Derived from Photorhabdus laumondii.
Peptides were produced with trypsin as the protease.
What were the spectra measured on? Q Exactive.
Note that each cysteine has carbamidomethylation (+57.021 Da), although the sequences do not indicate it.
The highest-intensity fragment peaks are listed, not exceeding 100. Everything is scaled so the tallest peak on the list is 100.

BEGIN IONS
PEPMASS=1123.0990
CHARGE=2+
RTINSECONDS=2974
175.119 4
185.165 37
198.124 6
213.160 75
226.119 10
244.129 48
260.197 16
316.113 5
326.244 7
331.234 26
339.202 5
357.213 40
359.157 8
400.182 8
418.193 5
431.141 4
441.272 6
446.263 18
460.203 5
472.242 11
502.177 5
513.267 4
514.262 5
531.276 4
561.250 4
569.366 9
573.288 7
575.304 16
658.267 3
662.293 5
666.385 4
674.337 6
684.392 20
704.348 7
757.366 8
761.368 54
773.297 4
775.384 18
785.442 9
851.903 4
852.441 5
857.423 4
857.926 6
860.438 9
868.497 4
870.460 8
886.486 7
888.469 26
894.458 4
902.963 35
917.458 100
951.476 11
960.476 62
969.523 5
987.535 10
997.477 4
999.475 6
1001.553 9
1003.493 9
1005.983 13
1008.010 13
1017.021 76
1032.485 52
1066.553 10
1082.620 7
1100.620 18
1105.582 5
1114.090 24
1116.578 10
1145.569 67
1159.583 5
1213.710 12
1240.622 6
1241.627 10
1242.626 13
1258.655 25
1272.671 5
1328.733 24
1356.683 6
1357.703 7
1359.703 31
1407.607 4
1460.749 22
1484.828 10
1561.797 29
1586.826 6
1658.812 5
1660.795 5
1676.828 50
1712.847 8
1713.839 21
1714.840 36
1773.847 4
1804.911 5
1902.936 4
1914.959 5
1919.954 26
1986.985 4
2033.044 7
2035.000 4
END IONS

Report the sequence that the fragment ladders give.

The neutral mass of the precursor (m/z 1123.0990, 2+) is 2244.183 Da.

Series: y; read from: C-terminus; start: water plus a proton (19.018):
y2 260.197: +241.179 = a gap that fits K + L/I (order open)
y3 331.234: +71.037 = A
y4 446.263: +115.029 = D
y5 575.304: +129.041 = E
y6 704.348: +129.044 = E
y7 761.368: +57.020 = G
y8 860.438: +99.070 = V
y9 917.458: +57.020 = G
y10 1032.485: +115.027 = D
y11 1145.569: +113.084 = L/I
y12 1258.655: +113.086 = L/I
y13 1359.703: +101.048 = T
y14 1460.749: +101.046 = T
y15 1561.797: +101.048 = T
y16 1676.828: +115.031 = D
y17 1804.911: +128.083 = K
y18 1919.954: +115.043 = a gap consistent with D
y19 2033.044: +113.090 = L/I
What remains between the final y ion and the whole peptide (MH+)? 212.15 = a gap that fits L/I + V (order open)

b fragments, read from the N-terminus, starting with one proton (1.007):
b2 213.160: +212.153 = a gap that fits L/I + V (order open)
b3 326.244: +113.084 = L/I
b4 441.272: +115.028 = a gap consistent with D
b5 569.366: +128.094 = K
b6 684.392: +115.026 = D
b7 785.442: +101.050 = T
b8 886.486: +101.044 = T
b9 987.535: +101.049 = T
b10 1100.620: +113.085 = L/I
b11 1213.710: +113.090 = L/I
b12 1328.733: +115.023 = D
b? 1484.828: +156.095 = a gap that fits R, or G + V (order open)
b? 1914.959: +430.131 = residues left unassigned
Subtract the last b ion from the whole peptide (MH+, less water): 312.22 = a gap consistent with R + R

Combined: <gap 212.153>L<gap 115.028>KDTTTLLDGVGEEDA<gap 241.179>. These steps give only the mass of each gap. Leu and Ile weigh the same, so both are written L.

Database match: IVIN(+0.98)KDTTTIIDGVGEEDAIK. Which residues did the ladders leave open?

- IV: calculated 212.152, observed 212.153
- N(+0.98): calculated 115.027, observed 115.028
- IK: calculated 241.179, observed 241.179
Calculated mass 2244.174 Da; observed 2244.183 Da.

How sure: firm, 99%
Peak assignments:
m/z 185.165: a2
m/z 213.160: b2
m/z 244.129: int. N(+0.98)K
m/z 260.197: y2
m/z 316.113: int. GEE
m/z 326.244: b3
m/z 331.234: y3
m/z 357.213: int. IN(+0.98)K
m/z 359.157: int. N(+0.98)KD
m/z 431.141: int. GEED
m/z 441.272: b4
m/z 446.263: y4
m/z 460.203: int. N(+0.98)KDT
m/z 472.242: int. IN(+0.98)KD
m/z 569.366: b5
m/z 573.288: y11++
m/z 575.304: y5
m/z 666.385: b6-H2O
m/z 684.392: b6
m/z 704.348: y6
m/z 761.368: y7
m/z 785.442: b7
m/z 860.438: y8
m/z 886.486: b8
m/z 894.458: y17-NH3++
m/z 902.963: y17++
m/z 917.458: y9
m/z 951.476: y18-H2O++
m/z 960.476: y18++
m/z 969.523: b9-H2O
m/z 987.535: b9
m/z 1008.010: y19-H2O++
m/z 1017.021: y19++
m/z 1032.485: y10
m/z 1066.553: y20++
m/z 1082.620: b10-H2O
m/z 1100.620: b10
m/z 1114.090: precursor-H2O++
m/z 1145.569: y11
m/z 1213.710: b11
m/z 1241.627: y12-NH3
m/z 1242.626: y12-NH3 iso1
m/z 1258.655: y12
m/z 1328.733: b12
m/z 1359.703: y13
m/z 1460.749: y14
m/z 1484.828: b14
m/z 1561.797: y15
m/z 1658.812: y16-H2O
m/z 1676.828: y16
m/z 1804.911: y17
m/z 1902.936: y18-NH3
m/z 1914.959: b18
m/z 1919.954: y18
m/z 2033.044: y19